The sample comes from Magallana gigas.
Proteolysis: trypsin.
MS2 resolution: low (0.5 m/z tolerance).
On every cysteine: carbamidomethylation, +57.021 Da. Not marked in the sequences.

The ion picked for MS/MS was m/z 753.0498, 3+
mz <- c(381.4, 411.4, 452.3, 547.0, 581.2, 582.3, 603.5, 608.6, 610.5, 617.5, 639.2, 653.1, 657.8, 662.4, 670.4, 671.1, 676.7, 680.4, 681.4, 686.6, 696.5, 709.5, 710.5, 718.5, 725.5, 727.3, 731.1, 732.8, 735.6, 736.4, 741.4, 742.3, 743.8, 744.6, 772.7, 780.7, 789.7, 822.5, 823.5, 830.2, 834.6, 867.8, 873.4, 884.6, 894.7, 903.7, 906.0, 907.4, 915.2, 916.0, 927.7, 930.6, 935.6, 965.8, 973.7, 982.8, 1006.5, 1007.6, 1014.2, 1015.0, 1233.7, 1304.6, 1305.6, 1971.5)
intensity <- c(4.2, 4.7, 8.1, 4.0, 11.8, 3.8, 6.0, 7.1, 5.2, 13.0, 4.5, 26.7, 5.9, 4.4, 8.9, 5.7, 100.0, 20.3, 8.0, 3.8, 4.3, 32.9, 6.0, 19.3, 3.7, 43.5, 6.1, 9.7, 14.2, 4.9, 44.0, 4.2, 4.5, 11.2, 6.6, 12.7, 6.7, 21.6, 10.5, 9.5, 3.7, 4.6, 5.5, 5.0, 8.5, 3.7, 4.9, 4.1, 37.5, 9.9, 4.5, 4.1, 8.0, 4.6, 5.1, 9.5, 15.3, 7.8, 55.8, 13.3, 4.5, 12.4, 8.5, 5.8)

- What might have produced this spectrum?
  ETPTPTDATHTVAIAAVEASFK (confidence 99%)

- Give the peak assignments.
  y3 = 381.4, y4 = 452.3, y5 = 581.2, y6 = 680.4, y8 = 822.5, y9 = 935.6, y10 = 1006.5, y18^2 = 915.2, y19^2 = 965.8, y20^2 = 1014.2, y20^3 = 676.7, b14^2 = 718.5, b16^2 = 789.7, b18^2 = 903.7, b20^2 = 982.8, y18-H2O^2 = 906.0, y20-H2O^3 = 670.4, b12-H2O = 1233.7, b12-H2O^2 = 617.5, b13-H2O = 1304.6, b13-H2O^2 = 653.1, b14-H2O^2 = 709.5, b16-H2O^2 = 780.7, b17-H2O^2 = 830.2, b18-H2O^2 = 894.7, b20-H2O^2 = 973.7, y5 M+1 = 582.3, y6 M+1 = 681.4, y8 M+1 = 823.5, y10 M+1 = 1007.6, b13-H2O M+1 = 1305.6

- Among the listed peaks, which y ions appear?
  y3, y4, y5, y6, y8, y9, y10, y18, y19 and y20.

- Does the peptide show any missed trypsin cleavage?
  No missed sites.

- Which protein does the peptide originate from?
  Pyruvate kinase (A0A8W8NSF6), residues 552 to 573 (other genes whose proteins hold it: 5).